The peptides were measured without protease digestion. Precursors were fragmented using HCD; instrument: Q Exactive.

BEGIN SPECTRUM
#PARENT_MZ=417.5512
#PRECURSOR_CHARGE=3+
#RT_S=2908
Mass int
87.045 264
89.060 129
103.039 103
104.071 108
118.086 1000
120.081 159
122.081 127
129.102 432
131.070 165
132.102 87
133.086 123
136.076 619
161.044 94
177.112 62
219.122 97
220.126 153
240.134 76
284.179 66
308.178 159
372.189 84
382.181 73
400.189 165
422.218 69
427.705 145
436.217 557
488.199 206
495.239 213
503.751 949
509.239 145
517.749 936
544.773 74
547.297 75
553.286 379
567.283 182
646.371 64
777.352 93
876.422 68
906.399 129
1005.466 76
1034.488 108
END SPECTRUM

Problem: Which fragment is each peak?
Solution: 118.086: y1, 488.199: b4, 372.189: b6(2+), 436.217: b7(2+), 1034.488: b8, 517.749: b8(2+), 567.283: b9(2+), 240.134: b2-18, 427.705: b7-17(2+), 509.239: b8-17(2+), 547.297: int. VRQY, 136.076: imm. Y

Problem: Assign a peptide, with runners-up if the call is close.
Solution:
- KEDDVRQYVV, probability 99%

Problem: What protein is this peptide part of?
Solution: Small ribosomal subunit protein eS6 (RPS6, P62753), residues 149 to 158.

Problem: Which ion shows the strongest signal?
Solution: The signal at m/z 118.086 is annotated y1: the last residue (V), charge 1+.